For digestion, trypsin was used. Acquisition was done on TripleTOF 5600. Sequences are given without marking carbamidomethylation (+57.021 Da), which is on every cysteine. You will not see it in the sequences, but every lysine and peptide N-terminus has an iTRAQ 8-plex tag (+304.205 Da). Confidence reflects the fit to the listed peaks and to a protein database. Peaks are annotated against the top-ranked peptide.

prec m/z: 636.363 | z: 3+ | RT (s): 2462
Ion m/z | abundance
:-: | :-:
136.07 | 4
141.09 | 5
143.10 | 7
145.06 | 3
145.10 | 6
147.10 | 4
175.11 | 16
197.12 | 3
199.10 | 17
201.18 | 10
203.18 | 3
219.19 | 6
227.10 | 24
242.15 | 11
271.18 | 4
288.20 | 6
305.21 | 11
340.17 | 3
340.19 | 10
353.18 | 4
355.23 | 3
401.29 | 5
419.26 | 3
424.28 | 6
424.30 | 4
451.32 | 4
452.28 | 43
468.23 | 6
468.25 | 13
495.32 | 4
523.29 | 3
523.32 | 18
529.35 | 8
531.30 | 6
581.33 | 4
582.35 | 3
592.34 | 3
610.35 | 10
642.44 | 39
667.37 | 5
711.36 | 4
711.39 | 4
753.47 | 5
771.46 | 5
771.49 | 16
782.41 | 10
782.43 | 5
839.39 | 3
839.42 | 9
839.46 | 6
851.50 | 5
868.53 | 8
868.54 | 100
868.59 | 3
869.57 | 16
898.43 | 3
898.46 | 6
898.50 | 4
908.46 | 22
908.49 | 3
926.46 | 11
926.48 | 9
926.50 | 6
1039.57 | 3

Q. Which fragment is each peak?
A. 452.28 -> b(1); 642.44 -> y(5); 908.46 -> b(7)-H2O; 523.32 -> b(2); 926.46 -> b(7); 340.19 -> internal LPE; 782.41 -> b(5); 610.35 -> b(3); 839.42 -> b(6); 529.35 -> y(4); 868.53 -> y(7); 424.28 -> a(1); 288.20 -> y(2); 898.46 -> a(7); 851.50 -> y(7)-NH3; 401.29 -> y(3); 667.37 -> b(4); 771.46 -> y(6); 753.47 -> y(6)-H2O; 581.33 -> internal PELQI; 495.32 -> a(2); 271.18 -> y(2)-NH3; 355.23 -> internal LQI; 592.34 -> b(3)-H2O; 582.35 -> a(3)

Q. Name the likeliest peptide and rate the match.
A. FASGDGSLPELQILR
Chance of being right: 99%

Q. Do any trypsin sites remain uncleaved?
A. None were missed.

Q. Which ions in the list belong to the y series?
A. y2, y3, y4, y5, y6 and y7.